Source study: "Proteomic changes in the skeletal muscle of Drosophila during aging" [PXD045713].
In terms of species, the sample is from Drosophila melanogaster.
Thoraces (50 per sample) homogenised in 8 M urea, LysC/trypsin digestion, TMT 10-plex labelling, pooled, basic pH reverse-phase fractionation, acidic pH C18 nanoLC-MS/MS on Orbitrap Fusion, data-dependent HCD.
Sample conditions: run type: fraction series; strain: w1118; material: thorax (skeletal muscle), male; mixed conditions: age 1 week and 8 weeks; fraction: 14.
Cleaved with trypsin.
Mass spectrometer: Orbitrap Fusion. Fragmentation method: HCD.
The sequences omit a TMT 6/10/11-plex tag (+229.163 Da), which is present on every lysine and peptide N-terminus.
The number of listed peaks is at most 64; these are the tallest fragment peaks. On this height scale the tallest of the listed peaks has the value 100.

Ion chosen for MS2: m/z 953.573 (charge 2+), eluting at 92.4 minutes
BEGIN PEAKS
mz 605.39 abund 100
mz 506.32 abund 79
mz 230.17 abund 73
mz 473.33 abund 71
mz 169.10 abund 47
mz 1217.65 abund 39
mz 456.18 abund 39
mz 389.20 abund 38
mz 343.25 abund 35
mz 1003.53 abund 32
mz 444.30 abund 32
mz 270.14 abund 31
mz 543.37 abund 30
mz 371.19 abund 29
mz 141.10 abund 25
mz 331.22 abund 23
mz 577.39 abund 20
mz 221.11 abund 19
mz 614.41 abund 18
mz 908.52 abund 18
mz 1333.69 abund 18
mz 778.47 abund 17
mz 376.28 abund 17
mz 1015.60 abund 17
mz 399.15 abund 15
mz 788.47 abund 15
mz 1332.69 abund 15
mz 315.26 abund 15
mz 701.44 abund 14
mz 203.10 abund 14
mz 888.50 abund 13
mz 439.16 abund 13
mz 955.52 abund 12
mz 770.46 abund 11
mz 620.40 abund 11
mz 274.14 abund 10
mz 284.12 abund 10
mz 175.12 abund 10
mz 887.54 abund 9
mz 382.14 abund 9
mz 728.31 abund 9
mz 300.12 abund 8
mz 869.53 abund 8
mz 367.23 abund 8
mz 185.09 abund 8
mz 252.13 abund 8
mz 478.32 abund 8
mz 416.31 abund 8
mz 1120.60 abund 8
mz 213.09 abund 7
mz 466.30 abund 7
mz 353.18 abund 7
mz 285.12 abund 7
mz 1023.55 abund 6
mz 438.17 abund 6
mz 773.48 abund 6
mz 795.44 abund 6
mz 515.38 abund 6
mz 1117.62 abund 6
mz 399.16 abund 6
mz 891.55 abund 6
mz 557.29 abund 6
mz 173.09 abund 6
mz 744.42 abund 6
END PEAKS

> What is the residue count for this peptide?
The peptide is 14 residues long.

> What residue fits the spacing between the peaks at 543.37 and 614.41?
The residue mass of alanine (A) is 71.04, which matches the gap of 71.04.

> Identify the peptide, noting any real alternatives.
TLVASSVQIGTFPK
Confidence: 99%
Runners-up: none found

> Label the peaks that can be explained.
230.17 (whole tag); 473.33 (y2); 444.30 (b2); 543.37 (b3); 331.22 (b1); 614.41 (b4); 778.47 (y5); 376.28 (y1); 1015.60 (b8); 788.47 (b6); 701.44 (b5); 770.46 (b6-H2O); 620.40 (y3); 274.14 (int SSV); 887.54 (b7); 869.53 (b7-H2O); 416.31 (a2); 515.38 (a3); 891.55 (y6)

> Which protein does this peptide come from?
Uncharacterized protein, isoform B (Dmel\CG18324, A1Z9M0), residues 179 to 192.